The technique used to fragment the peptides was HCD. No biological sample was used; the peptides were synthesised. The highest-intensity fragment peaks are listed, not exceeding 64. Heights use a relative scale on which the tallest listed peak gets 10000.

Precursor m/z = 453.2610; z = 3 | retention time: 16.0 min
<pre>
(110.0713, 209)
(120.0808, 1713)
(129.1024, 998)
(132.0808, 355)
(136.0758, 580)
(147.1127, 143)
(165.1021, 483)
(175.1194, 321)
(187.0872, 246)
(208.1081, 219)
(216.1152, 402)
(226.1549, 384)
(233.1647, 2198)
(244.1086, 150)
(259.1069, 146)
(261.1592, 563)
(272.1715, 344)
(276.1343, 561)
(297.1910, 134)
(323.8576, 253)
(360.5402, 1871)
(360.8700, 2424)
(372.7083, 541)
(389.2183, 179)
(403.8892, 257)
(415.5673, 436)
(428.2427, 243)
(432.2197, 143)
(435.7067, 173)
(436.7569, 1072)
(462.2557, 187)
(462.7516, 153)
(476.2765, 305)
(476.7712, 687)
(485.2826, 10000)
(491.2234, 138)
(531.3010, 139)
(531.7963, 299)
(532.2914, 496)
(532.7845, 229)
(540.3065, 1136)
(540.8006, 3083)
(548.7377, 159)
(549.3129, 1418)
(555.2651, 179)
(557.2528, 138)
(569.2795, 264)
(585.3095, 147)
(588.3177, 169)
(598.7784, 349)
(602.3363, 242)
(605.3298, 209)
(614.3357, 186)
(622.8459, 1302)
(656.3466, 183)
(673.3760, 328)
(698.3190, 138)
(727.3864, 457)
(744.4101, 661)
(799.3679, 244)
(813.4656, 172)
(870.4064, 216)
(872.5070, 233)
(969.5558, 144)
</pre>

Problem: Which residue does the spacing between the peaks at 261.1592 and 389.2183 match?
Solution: A difference of 128.0591 is observed; it matches glutamine (Q), residue mass 128.0586.

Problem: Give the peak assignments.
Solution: 175.1194: y1 +R | 272.1715: y2 +P | 602.3363: y5 +SSR | 673.3760: y6 +A | 744.4101: y7 +A | 372.7083: y7 2+ | 872.5070: y8 +K | 436.7569: y8 2+ | 969.5558: y9 +P | 485.2826: y9 2+ | 323.8576: y9 3+ | 549.3129: y10 2+ +Q | 622.8459: y11 2+ +F | 415.5673: y11 3+ | 261.1592: b2 +LF | 389.2183: b3 +Q | 585.3095: y5-NH3 | 656.3466: y6-NH3 | 727.3864: y7-NH3 | 428.2427: y8-NH3 2+ | 476.2765: y9-H2O 2+ | 476.7712: y9-NH3 2+ | 540.3065: y10-H2O 2+ | 540.8006: y10-NH3 2+ | 614.3357: y11-NH3 2+ | 233.1647: a2 | 226.1549: int. PK | 276.1343: int. FQ | 297.1910: int. PKA | 120.0808: imm F

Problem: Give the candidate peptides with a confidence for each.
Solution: LFQPKAASSRPR
ID confidence: 0.99
Close rivals: n/a